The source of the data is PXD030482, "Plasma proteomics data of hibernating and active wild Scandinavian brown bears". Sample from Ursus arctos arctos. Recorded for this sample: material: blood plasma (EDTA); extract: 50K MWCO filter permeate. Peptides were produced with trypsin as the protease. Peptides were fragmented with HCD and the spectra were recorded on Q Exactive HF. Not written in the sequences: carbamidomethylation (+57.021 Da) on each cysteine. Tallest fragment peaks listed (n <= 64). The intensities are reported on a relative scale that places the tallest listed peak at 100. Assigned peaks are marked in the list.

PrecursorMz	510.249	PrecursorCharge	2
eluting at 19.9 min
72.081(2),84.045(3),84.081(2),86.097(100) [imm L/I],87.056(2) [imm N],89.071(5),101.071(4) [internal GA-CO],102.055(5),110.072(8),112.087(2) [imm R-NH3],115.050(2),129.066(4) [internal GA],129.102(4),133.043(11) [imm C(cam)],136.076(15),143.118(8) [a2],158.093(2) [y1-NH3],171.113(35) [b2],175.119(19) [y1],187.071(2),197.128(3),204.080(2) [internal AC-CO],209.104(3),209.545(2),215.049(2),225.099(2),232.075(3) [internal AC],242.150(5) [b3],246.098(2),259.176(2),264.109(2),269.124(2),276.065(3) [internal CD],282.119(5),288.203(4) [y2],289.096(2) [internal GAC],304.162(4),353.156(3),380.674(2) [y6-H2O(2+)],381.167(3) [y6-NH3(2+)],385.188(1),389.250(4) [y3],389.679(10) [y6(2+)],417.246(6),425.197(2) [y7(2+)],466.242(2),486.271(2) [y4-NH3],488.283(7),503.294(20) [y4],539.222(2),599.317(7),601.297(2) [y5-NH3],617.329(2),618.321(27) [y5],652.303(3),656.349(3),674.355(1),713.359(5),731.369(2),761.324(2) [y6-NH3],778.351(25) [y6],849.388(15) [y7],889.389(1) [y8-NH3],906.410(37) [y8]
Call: LGACDNTLR, near certain, 99%
Mods: only the fixed ones
Theoretical neutral mass: 1018.4866 Da
Bond coverage: 8 of 8
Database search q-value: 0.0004
Neutral mass: 1018.483 Da
Order taken from the database: none